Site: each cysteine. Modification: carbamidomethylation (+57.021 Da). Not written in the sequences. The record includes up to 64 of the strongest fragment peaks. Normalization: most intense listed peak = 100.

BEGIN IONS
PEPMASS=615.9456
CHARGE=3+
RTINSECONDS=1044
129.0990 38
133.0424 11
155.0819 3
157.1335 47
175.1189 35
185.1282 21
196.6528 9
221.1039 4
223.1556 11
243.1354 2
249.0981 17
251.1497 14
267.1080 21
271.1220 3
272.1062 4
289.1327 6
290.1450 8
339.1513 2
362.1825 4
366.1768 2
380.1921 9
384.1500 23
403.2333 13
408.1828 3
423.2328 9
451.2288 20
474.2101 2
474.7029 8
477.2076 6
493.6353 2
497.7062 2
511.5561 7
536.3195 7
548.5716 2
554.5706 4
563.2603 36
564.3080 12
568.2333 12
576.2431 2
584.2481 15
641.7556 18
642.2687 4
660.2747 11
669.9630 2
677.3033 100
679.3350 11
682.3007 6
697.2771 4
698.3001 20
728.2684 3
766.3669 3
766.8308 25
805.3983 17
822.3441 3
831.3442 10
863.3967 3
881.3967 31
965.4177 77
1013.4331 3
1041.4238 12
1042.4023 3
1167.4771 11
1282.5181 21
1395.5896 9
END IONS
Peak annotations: 175.1189 y1 +R; 290.1450 y2 +D; 403.2333 y3 +L; 563.2603 y4 +C; 677.3033 y5 +N; 339.1513 y5++; 805.3983 y6 +K; 965.4177 y7 +C; 1167.4771 y9 +SD; 584.2481 y9++; 1282.5181 y10 +D; 641.7556 y10++; 1395.5896 y11 +L; 698.3001 y11++; 766.8308 y12++ +H; 511.5561 y12+++; 831.3442 y13++ +E; 554.5706 y13+++; 185.1282 b2 +AL; 451.2288 b4 +EH; 564.3080 b5 +L; 679.3350 b6 +D; 766.3669 b7 +S; 881.3967 b8 +D; 1041.4238 b9 +C; 660.2747 y5-NH3; 474.2101 y7-H2O++; 474.7029 y7-NH3++; 822.3441 y13-H2O++; 863.3967 b8-H2O; 157.1335 a2; 423.2328 a4; 536.3195 a5; 1013.4331 a9; 223.1556 internal-HL-CO; 243.1354 internal-LE; 249.0981 internal-EH-H2O; 251.1497 internal-HL; 267.1080 internal-EH; 289.1327 internal-CK; 362.1825 internal-LEH-H2O; 366.1768 internal-HLD; 380.1921 internal-LEH; 133.0424 imm C(cam)
Possible peptides:
- ALEHLDSDCKNCLDR [99%]
Intensity explained: 84%; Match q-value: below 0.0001; From protein: NMDA receptor-regulated protein 1 (SMACR_03026, A0A8S8ZTY5); Precursor neutral mass: 1844.815 Da

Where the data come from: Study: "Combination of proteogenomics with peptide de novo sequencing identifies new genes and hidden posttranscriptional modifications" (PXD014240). Sampled organism(s): Sordaria macrospora. Experimental condition: strain: R19027 (wild type); genotype: wild type; genome: PRJNA391581; material: mycelium; time: 7 days; medium: BMM liquid medium; method: trypsin digestion, pH 8. Proteins were cut into peptides with trypsin.